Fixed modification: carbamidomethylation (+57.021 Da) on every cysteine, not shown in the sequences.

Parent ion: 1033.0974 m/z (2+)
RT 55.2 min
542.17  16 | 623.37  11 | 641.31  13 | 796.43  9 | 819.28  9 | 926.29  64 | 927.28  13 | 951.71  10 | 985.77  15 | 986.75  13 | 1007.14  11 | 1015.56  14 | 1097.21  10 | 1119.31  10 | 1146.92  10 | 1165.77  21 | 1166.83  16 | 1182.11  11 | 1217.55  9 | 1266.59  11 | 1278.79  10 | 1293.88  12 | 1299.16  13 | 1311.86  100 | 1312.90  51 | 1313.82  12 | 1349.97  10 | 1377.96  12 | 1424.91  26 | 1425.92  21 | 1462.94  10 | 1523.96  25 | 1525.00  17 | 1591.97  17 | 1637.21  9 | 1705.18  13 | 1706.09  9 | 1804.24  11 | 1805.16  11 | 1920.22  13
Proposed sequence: VDTLIVIPNDRILEIVDK
Confidence: very high, 99%
Calculated mass: 2064.1831 Da | Precursor mass error: -1.4 ppm | Share of listed intensity explained: 67% | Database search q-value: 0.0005 | Protein: Cell division protein FtsZ (ftsZ, P17865) | Precursor neutral mass: 2064.180 Da
Fragment assignments:
- y_8, 985.77
- y_11, 1311.86
- y_12, 1424.91
- y_13, 1523.96
- y_14, 1637.21
- y_14++, 819.28
- y_16++, 926.29
- b_6, 641.31
- b_12, 1349.97
- b_13, 1462.94
- b_14, 1591.97
- b_15, 1705.18
- b_16, 1804.24
- y_11-H2O, 1293.88
- b_6-H2O, 623.37
- b_5 or y_9-H2O++, 542.17
- y_11 iso1, 1312.90
- y_12 iso1, 1425.92
- y_13 iso1, 1525.00
- b_15 iso1, 1706.09
- b_16 iso1, 1805.16

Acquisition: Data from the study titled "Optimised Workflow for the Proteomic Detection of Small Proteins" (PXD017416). Sampled organism(s): Bacillus subtilis subsp. subtilis str. 168. Proteins were cut into peptides with trypsin. Frag. method: CID. Fragments were measured at unit resolution, so match them within 0.5 m/z.